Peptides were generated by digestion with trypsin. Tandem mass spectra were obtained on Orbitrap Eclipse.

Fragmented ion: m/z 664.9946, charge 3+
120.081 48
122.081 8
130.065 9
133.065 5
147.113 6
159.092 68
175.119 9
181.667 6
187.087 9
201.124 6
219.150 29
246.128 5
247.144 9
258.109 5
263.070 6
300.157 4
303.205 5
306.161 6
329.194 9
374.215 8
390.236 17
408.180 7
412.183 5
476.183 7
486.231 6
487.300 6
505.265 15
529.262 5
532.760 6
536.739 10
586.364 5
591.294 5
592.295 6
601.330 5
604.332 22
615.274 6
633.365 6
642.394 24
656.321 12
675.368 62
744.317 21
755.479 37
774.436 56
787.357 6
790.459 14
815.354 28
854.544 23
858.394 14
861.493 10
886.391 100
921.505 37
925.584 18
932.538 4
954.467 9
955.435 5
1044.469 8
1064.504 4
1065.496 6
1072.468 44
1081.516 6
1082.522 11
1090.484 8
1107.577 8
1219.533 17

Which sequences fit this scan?
RVDDEEAAWFVAVDSGVK
Posterior probability: 0.99
Alternative assignments: -

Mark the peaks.
  886.391 b8
  159.092 Imm-W
  675.368 y7
  774.436 y8
  120.081 b2-NH3++
  1072.468 b9
  921.505 y9
  219.150 int FV-CO
  815.354 b7
  604.332 y6
  744.317 b6
  390.236 y4
  1219.533 b10
  505.265 y5
  858.394 a8
  536.739 b9++
  247.144 int FV
  1107.577 y10
  1044.469 a9
  408.180 b7++
  787.357 a7
  486.231 b4
  147.113 y1
  615.274 b5
  303.205 y3
Looks chimeric with: AADM(ox)AVLSLLGPR (2+, m/z 665.36): y1 175.119, b3 258.109, y3 329.194, b5 476.183, y6 642.394, y7 755.479, y8 854.544, y9 925.584